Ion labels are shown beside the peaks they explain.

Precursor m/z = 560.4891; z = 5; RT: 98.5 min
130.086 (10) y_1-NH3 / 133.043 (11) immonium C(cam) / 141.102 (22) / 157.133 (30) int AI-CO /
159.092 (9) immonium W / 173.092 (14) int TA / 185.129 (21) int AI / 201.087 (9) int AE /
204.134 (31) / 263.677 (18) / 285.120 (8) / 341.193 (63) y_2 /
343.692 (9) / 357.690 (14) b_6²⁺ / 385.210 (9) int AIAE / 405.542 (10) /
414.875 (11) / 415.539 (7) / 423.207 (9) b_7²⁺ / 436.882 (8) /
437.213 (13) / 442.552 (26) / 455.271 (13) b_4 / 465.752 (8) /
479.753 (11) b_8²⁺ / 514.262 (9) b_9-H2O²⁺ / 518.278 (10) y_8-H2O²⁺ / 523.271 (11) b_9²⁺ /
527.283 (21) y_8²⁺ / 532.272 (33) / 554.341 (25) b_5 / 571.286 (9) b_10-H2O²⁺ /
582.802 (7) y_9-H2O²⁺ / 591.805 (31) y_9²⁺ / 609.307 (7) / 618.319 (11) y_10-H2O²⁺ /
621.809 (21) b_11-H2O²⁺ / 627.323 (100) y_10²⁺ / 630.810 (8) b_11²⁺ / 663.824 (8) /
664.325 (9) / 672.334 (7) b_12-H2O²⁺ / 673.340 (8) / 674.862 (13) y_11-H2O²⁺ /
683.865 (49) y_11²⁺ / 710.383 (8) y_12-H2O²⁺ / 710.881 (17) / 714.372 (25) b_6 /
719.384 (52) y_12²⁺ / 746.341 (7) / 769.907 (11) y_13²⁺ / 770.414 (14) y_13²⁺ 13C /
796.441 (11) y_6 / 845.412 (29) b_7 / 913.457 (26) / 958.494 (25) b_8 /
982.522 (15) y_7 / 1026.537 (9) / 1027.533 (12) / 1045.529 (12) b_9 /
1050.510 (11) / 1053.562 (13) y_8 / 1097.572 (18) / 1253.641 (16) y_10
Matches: {"VQRAVC(+57.02)MLSNTTAIAEAWARLDH(+57.02)K": "low", "VQRAVC(+57.02)MLSNTTAIAEAWARLDHK(+57.02)": "very low"}
Observed mass: 2797.409 Da

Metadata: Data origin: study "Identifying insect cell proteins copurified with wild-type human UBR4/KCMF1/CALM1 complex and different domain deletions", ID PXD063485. Sample: Trichoplusia ni. Sample details: strain: High Five cells; material: purified recombinant human UBR4/KCMF1/CALM1 complex with copurified insect proteins; extract: HisTrap affinity and size-exclusion purification. The sample was digested using trypsin. Fragmentation: HCD; instrument: Orbitrap Exploris 480.